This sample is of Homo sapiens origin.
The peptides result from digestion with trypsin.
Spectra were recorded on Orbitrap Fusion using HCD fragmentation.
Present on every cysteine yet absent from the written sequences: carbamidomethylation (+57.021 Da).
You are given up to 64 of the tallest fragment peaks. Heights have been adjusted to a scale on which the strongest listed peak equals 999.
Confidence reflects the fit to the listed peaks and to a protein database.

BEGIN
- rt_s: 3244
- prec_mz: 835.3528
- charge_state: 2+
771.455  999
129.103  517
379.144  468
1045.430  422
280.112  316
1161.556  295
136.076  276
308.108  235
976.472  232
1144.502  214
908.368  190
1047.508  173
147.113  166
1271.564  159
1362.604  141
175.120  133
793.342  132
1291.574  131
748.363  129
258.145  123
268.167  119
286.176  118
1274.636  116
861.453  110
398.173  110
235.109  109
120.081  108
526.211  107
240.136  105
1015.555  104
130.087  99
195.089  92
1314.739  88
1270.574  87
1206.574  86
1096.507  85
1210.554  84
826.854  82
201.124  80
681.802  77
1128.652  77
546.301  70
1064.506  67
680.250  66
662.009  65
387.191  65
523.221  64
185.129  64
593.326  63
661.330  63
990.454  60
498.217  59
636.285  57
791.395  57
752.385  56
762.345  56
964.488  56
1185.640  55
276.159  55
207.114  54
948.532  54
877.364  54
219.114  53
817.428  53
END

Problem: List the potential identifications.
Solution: CFAFVHDLCDEEK (90%)

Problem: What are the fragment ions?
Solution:
y1-H2O 129.103
b3 379.144
y8 1045.430
a2 280.112
b2 308.108
y9 1144.502
y7 908.368
y1 147.113
y11 1362.604
y6 793.342
y10 1291.574
y2-H2O 258.145
immonium F 120.081
b4 526.211
y1-NH3 130.087
precursor-NH3^2 826.854
y11^2 681.802
y5 680.250
y3-H2O 387.191
y8^2 523.221
b8 990.454
a4 498.217
b6 762.345
y2 276.159
b7 877.364